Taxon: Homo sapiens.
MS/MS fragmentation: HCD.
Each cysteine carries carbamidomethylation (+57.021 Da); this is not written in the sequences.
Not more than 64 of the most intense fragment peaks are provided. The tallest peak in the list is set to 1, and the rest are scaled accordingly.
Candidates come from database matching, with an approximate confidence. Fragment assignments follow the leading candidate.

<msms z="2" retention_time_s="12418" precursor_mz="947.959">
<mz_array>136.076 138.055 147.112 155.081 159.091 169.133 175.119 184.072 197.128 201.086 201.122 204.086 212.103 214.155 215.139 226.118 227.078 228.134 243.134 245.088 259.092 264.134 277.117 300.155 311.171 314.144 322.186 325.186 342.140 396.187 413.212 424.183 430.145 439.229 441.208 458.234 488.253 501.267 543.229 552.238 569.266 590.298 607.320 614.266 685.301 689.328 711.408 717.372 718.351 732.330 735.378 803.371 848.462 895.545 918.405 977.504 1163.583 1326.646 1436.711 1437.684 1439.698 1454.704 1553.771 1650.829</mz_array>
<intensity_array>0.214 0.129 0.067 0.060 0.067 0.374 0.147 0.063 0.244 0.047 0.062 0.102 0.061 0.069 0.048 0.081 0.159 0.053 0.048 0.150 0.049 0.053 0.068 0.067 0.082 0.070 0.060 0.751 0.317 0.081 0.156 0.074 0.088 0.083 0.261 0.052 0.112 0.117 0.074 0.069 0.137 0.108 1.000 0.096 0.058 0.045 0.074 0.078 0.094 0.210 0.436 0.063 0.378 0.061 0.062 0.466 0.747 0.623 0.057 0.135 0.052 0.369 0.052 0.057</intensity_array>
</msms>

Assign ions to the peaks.
175.119: y1; 322.186: y2; 607.320: y5; 735.378: y6; 848.462: y7; 977.504: y8; 1163.583: y9; 1326.646: y10; 1454.704: y11; 1553.771: y12; 1650.829: y13; 245.088: b2; 342.140: b3; 441.208: b4; 569.266: b5; 732.330: b6; 918.405: b7; 590.298: y5-NH3; 717.372: y6-H2O; 718.351: y6-NH3; 1437.684: y11-NH3; 227.078: b2-H2O; 424.183: b4-NH3; 552.238: b5-NH3; 314.144: a3; 413.212: a4; 169.133: PV-CO internal; 197.128: PV internal; 212.103: NP internal; 215.139: EI-CO internal; 226.118: QP internal; 228.134: VQ internal; 243.134: EI internal; 311.171: NPV internal; 325.186: PVQ internal; 439.229: NPVQ internal; 488.253: PVQY internal; 803.371: PVQYWE internal; 136.076: immonium Y; 159.091: immonium W

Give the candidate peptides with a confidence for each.
[Carbamyl]-SNPVQYWEIQPSTFR (very strong)

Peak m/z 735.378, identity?
m/z 735.378, ion y6, the last 6 residues (QPSTFR), charge 1+.